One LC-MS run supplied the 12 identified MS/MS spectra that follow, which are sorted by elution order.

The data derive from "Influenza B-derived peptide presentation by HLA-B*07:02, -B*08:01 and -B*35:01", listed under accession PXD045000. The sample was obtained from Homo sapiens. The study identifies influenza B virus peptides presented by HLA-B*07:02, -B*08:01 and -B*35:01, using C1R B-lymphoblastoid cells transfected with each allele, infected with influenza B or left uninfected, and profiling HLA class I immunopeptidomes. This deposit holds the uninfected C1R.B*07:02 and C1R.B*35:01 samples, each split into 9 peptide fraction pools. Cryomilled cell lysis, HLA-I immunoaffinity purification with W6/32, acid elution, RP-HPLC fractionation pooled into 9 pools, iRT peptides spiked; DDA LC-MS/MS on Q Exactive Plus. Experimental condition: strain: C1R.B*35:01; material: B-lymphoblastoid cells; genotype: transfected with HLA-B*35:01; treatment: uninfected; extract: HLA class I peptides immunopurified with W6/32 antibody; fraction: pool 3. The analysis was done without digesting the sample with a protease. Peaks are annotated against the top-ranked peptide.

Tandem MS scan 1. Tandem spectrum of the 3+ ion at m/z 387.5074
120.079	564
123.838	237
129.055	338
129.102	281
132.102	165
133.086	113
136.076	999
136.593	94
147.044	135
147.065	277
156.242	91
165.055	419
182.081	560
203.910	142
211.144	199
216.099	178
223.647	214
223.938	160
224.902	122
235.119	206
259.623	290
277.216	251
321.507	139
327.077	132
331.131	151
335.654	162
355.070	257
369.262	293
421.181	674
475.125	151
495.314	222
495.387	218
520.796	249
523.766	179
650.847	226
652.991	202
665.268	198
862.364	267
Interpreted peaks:
ion	m/z
y1	182.081
b2	235.119
b4	421.181
b5++	259.623
b6	665.268
b8-H2O	862.364
imm Y	136.076
Best candidate: HPDAPM[Oxidation]SQVY 99%
Modified residues: oxidation on M6
Precursor mass error: +3.1 ppm
Cleavages seen: 5 of 9
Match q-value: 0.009
Precursor neutral mass: 1159.500 Da

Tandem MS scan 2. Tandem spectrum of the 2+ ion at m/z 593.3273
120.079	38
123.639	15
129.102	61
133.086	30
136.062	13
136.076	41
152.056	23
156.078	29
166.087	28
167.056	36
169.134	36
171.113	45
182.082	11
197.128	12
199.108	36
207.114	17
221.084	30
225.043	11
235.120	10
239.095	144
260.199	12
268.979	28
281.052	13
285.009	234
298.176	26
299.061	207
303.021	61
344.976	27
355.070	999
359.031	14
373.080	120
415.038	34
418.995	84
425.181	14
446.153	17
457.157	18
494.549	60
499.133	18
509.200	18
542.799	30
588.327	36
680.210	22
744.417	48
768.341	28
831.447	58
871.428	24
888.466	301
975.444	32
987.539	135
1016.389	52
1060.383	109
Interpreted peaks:
ion	m/z
y1	156.078
y4	588.327
y6	744.417
y7	831.447
y8	888.466
y9	987.539
y10++	542.799
b2	199.108
b3	298.176
a2	171.113
imm Y	136.076
Best candidate: TPVGSGVYRLH 99%
Modified residues: none
Precursor mass error: +8.3 ppm
Cleavages seen: 7 of 10
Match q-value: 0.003
Precursor neutral mass: 1184.640 Da

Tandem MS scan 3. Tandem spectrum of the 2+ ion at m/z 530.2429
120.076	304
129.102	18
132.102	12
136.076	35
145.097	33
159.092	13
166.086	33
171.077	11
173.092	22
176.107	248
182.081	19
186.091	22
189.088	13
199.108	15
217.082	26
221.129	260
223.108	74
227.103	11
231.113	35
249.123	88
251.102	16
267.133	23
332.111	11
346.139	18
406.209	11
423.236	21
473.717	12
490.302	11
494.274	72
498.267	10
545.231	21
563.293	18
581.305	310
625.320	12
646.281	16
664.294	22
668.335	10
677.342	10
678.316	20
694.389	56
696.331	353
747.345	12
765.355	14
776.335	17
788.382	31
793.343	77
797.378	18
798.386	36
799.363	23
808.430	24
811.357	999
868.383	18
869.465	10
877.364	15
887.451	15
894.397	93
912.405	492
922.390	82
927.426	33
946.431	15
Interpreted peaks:
ion	m/z
y1	166.086
y2	267.133
y3	423.236
y4	494.274
y5	581.305
y6	696.331
y7	811.357
y8	912.405
b2	249.123
b7	793.343
b8	894.397
y3-NH3	406.209
y5-H2O	563.293
y6-H2O	678.316
b2-H2O	231.113
b3-H2O	346.139
b8-NH3	877.364
a2	221.129
a7	765.355
internal-TD-CO	189.088
internal-TD	217.082
internal-TDD	332.111
Best candidate: FTDDSARTF 99%
Modified residues: none
Precursor mass error: +4.1 ppm
Cleavages seen: 8 of 8
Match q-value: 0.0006
Precursor neutral mass: 1058.471 Da

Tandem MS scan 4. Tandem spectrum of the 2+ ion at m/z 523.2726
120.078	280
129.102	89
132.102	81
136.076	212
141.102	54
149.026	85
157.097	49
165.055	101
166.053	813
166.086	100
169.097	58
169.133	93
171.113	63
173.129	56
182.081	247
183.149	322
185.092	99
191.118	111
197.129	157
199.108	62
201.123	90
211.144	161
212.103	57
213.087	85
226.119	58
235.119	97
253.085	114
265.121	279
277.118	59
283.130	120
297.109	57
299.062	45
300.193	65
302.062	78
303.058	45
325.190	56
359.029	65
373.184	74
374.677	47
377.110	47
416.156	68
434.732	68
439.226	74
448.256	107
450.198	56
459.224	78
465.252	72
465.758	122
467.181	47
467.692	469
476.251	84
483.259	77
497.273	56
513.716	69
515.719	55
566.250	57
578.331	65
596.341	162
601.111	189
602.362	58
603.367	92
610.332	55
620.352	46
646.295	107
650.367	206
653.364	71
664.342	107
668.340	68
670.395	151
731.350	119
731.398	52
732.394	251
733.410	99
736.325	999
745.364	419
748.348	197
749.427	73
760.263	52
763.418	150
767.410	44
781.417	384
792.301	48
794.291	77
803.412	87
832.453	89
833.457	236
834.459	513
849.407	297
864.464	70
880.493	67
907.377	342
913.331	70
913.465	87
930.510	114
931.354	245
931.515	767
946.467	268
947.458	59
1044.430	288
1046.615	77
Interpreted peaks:
ion	m/z
y1	166.053
y2	265.121
y4	450.198
b2	211.144
b5	497.273
b6	596.341
b7	653.364
b8	781.417
b9	880.493
y2-CH4SO	201.123
b6-H2O	578.331
b8-H2O	763.418
a2	183.149
Best candidate: IPQGTVGQVM[Oxidation] 99%
Modified residues: oxidation on M10
Precursor mass error: +3.1 ppm
Cleavages seen: 6 of 9
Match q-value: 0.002
Precursor neutral mass: 1044.531 Da

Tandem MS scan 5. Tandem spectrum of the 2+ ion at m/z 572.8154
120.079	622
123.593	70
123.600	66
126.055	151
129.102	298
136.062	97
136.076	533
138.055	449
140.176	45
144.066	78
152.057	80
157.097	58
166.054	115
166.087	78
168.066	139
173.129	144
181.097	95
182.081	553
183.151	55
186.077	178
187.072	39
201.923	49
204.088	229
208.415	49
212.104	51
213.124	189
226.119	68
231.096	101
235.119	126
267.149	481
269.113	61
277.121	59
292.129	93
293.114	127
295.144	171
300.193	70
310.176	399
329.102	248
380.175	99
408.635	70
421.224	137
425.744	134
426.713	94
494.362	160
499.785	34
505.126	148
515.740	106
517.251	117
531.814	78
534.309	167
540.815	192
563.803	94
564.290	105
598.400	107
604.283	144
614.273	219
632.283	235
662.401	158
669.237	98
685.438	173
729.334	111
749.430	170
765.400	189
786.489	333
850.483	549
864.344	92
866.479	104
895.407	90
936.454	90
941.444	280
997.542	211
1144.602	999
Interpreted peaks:
ion	m/z
y1	166.054
y3	421.224
y4	534.309
y5	662.401
y6	749.430
y7	850.483
y7++	425.744
y8	997.542
b2	295.144
y5-CH4SO	598.400
y6-CH4SO	685.438
y7-CH4SO	786.489
a2	267.149
prec-CH4SO++	540.815
prec-H2O++	563.803
prec-NH3++	564.290
imm F	120.079
Best candidate: FFTSKIVRM[Oxidation] 99%
Modified residues: oxidation on M9
Precursor mass error: +4.5 ppm
Cleavages seen: 7 of 8
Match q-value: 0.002
Precursor neutral mass: 1143.616 Da

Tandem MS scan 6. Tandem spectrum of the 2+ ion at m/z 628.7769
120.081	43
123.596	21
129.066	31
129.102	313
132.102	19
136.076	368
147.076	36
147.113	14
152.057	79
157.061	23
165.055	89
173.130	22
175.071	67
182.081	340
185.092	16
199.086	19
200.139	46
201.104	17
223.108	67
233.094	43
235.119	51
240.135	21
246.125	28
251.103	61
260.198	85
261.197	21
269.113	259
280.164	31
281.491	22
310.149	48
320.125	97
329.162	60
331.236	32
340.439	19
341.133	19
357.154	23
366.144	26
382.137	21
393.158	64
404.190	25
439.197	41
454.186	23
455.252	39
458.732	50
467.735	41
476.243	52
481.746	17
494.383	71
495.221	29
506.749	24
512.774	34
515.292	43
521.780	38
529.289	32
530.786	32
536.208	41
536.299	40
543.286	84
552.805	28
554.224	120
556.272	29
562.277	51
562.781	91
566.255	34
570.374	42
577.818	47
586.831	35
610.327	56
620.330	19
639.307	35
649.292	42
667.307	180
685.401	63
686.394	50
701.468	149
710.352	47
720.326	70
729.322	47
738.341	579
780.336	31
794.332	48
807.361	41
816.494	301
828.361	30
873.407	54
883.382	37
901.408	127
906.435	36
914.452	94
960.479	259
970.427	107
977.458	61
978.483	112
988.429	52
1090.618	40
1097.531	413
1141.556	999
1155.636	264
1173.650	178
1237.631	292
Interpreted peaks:
ion	m/z
y1	182.081
y2	269.113
b3	310.149
b4	439.197
b5	554.224
b6	667.307
b7	738.341
b8	901.408
b9	988.429
y2-H2O	251.103
b5-H2O	536.208
b6-H2O	649.292
b7-H2O	720.326
b8-H2O	883.382
b9-H2O	970.427
a6	639.307
a8	873.407
internal-HED	382.137
internal-HEDL	495.221
imm Y	136.076
Best candidate: TAHEDLAYSSY 99%
Modified residues: none
Precursor mass error: +2.8 ppm
Cleavages seen: 8 of 10
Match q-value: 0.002
Precursor neutral mass: 1255.539 Da

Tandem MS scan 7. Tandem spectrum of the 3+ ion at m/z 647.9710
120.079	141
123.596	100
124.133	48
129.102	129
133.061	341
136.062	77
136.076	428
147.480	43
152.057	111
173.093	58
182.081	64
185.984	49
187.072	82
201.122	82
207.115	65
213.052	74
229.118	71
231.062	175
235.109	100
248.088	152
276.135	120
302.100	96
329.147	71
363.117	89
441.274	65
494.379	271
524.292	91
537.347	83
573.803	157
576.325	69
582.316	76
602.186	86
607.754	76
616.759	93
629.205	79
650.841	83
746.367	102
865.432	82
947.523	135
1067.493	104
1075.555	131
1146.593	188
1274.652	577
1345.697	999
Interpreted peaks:
ion	m/z
y1	133.061
y2	248.088
y3	363.117
b9	1075.555
b10	1146.593
b10++	573.803
b11	1274.652
b12	1345.697
y2-NH3	231.062
b13-NH3++	746.367
internal-AD	187.072
internal-VE-CO	201.122
internal-AY-CO	207.115
internal-VE	229.118
internal-AY	235.109
internal-FQ	276.135
internal-ADD	302.100
internal-QEA	329.147
imm F	120.079
imm Y	136.076
Best candidate: SKRAVEFQEAQAYADDN 90%
Modified residues: none
Precursor mass error: +2.4 ppm
Cleavages seen: 7 of 16
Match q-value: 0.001
Precursor neutral mass: 1940.891 Da

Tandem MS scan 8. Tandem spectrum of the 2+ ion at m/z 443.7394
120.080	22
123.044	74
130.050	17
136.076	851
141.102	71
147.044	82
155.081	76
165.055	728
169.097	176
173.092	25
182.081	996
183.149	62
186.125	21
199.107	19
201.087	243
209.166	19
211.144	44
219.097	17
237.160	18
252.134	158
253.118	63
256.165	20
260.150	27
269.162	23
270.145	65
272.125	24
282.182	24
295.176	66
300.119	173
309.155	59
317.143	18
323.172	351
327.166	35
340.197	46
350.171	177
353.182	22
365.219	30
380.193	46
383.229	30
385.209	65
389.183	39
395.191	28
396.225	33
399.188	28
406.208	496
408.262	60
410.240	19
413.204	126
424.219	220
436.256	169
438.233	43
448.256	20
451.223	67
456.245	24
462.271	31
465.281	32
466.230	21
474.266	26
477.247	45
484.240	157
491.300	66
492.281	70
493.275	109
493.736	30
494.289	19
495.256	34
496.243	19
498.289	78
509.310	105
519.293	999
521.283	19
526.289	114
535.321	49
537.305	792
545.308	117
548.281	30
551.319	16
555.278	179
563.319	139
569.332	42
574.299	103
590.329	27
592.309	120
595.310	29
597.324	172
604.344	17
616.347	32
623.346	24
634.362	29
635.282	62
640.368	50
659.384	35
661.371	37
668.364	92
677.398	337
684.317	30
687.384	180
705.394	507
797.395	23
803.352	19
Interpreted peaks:
ion	m/z
y1	182.081
y2	253.118
y3	350.171
y4	451.223
b2	211.144
b4	365.219
b5	436.256
b6	537.305
b7	634.362
b8	705.394
b6-H2O	519.293
b7-H2O	616.347
b8-H2O	687.384
a2	183.149
a5	408.262
a6	509.310
a8	677.398
internal-PA-CO	141.102
internal-PG	155.081
internal-PA	169.097
internal-AT	173.092
internal-TP	199.107
internal-PGP	252.134
internal-PAT	270.145
internal-PGPA	323.172
internal-GPAT	327.166
internal-PGPAT	424.219
internal-PATPA	438.233
imm Y	136.076
Best candidate: LPGPATPAY 95%
Modified residues: none
Precursor mass error: +5.2 ppm
Cleavages seen: 6 of 8
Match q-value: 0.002
Precursor neutral mass: 885.464 Da

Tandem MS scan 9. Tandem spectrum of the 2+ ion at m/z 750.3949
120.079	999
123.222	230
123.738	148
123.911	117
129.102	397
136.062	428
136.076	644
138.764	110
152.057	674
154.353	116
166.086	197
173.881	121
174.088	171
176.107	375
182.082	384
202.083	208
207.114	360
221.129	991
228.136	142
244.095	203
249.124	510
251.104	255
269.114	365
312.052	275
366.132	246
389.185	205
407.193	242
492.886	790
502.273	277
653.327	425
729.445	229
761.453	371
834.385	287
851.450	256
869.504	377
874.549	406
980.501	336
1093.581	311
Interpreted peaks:
ion	m/z
y1	182.082
y2	269.114
y8	980.501
y9	1093.581
b2	249.124
b4	407.193
b7	761.453
b8	874.549
y2-H2O	251.104
y3-NH3	366.132
y7-H2O	834.385
b4-H2O	389.185
b5-H2O	502.273
a2	221.129
internal-NS-CO	174.088
internal-NS	202.083
internal-LN	228.136
internal-NE	244.095
imm F	120.079
imm Y	136.076
Best candidate: FTGTIKLLNENSY 99%
Modified residues: none
Precursor mass error: +5.7 ppm
Cleavages seen: 7 of 12
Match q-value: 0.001
Precursor neutral mass: 1498.775 Da

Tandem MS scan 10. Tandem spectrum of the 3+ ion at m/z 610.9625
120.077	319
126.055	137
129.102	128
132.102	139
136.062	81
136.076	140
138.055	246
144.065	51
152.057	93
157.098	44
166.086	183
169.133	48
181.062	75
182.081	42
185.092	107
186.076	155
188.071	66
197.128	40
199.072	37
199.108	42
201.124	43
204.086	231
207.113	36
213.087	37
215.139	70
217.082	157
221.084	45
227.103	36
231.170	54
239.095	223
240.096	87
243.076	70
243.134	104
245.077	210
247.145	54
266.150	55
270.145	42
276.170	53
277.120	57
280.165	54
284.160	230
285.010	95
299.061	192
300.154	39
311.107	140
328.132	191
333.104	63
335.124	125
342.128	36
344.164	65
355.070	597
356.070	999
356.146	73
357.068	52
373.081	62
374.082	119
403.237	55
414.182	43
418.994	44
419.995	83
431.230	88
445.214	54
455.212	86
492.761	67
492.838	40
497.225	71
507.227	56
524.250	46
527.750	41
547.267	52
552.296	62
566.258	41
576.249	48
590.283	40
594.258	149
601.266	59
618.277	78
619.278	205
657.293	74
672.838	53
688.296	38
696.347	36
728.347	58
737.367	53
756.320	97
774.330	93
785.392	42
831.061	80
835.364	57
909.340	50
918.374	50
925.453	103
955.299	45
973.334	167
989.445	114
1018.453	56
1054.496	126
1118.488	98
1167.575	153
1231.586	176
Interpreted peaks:
ion	m/z
y1	182.081
y5	657.293
y6	785.392
y8	989.445
y9	1118.488
y10	1231.586
y11++	672.838
y12++	737.367
b2	245.077
y8-CH4SO	925.453
y9-CH4SO	1054.496
y10-CH4SO	1167.575
y12-H2O++	728.347
a2	217.082
imm Y	136.076
Best candidate: DELEIIEGM[Oxidation]KFDRGY 90%
Modified residues: oxidation on M9
Precursor mass error: +8.2 ppm
Cleavages seen: 9 of 14
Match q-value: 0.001
Precursor neutral mass: 1829.866 Da

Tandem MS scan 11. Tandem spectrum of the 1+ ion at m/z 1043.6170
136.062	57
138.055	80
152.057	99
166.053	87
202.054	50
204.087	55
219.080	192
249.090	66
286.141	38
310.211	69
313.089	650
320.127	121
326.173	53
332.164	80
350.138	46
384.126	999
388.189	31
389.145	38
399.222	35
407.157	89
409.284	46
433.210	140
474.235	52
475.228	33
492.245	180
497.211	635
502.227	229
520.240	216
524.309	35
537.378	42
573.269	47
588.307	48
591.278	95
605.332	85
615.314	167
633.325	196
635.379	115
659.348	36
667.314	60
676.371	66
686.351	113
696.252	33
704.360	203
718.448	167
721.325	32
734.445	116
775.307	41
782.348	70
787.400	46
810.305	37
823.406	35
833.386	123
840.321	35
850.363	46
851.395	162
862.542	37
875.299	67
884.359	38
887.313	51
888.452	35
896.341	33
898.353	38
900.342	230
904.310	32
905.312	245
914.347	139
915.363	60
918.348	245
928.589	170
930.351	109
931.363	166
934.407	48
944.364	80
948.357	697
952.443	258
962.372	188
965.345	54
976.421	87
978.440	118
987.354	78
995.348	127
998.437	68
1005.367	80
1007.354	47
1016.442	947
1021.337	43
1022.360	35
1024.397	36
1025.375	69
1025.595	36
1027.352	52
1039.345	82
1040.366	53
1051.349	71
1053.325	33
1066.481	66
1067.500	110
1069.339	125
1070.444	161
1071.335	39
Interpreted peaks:
ion	m/z
y6	718.448
y8	928.589
b3	326.173
b6	635.379
b7	734.445
b8	862.542
prec-H2O	1025.595
Best candidate: DPIPIVVKY 90%
Modified residues: none
Precursor mass error: +3.3 ppm
Cleavages seen: 5 of 8
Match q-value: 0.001
Precursor neutral mass: 1042.610 Da

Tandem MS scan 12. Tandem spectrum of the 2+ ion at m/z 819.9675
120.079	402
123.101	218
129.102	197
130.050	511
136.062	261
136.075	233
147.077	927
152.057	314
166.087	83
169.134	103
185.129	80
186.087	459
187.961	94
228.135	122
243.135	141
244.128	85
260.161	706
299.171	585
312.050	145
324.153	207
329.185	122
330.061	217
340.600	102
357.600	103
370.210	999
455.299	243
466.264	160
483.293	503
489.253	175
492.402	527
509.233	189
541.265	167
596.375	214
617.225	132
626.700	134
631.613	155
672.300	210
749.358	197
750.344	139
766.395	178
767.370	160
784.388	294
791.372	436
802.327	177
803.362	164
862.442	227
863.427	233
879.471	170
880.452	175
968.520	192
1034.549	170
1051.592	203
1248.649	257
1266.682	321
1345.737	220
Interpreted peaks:
ion	m/z
y1	147.077
y2	260.161
b2	186.087
b3	299.171
b4	370.210
b5	483.293
b6	596.375
b10	1051.592
b12	1266.682
y1-NH3	130.050
y2-NH3	243.135
b5-NH3	466.264
a5	455.299
internal-IA	185.129
internal-NI	228.135
Best candidate: ANIAILNNNLNTLIQ 99%
Modified residues: none
Precursor mass error: +6.3 ppm
Cleavages seen: 9 of 14
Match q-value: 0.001
Precursor neutral mass: 1637.920 Da